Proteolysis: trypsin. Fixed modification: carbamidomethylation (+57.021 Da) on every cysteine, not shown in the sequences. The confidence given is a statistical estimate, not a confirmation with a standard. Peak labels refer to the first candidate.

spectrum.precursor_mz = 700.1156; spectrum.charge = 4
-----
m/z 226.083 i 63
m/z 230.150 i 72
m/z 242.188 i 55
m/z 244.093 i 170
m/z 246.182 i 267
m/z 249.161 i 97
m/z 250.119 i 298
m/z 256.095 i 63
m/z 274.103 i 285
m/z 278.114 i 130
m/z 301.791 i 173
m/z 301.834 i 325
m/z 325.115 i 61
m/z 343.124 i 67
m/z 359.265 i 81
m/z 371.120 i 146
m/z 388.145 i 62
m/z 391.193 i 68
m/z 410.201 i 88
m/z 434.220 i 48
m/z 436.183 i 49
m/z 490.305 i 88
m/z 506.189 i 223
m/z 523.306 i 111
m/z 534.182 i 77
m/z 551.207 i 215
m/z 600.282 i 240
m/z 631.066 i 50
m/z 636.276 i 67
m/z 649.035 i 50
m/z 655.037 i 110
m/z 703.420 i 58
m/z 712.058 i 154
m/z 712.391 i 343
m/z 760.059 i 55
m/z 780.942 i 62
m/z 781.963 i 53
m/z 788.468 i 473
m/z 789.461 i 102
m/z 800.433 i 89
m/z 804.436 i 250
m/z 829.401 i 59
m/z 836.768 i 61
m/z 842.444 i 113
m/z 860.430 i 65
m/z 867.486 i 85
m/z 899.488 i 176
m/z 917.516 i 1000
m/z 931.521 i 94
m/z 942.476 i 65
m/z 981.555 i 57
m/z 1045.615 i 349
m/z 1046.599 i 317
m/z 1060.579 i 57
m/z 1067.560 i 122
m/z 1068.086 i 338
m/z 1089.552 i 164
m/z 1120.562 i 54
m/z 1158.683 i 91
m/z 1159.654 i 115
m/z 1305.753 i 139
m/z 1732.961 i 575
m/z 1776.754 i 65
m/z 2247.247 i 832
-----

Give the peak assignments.
246.182 y2 +VK; 359.265 y3 +I; 490.305 y4 +M; 788.468 y7 +GIQ; 917.516 y8 +E; 1045.615 y9 +K; 523.306 y9^2+; 1158.683 y10 +L; 1305.753 y11 +F; 1732.961 y16; 981.555 y18^2+ +TK; 712.058 y20^3+ +GD; 2247.247 y21 +I; 274.103 b3 +SGE; 388.145 b4 +N; 551.207 b5 +Y; 899.488 y8-H2O; 256.095 b3-H2O; 371.120 b4-NH3; 534.182 b5-NH3; 226.083 internal EN-H2O; 230.150 internal TK; 242.188 internal LK; 244.093 internal EN; 250.119 internal NY-CO; 278.114 internal NY; 712.391 y20^3+ 13C

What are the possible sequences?
- SGENYIGDTKGDGVVFLKEGIQMIVK - 0.99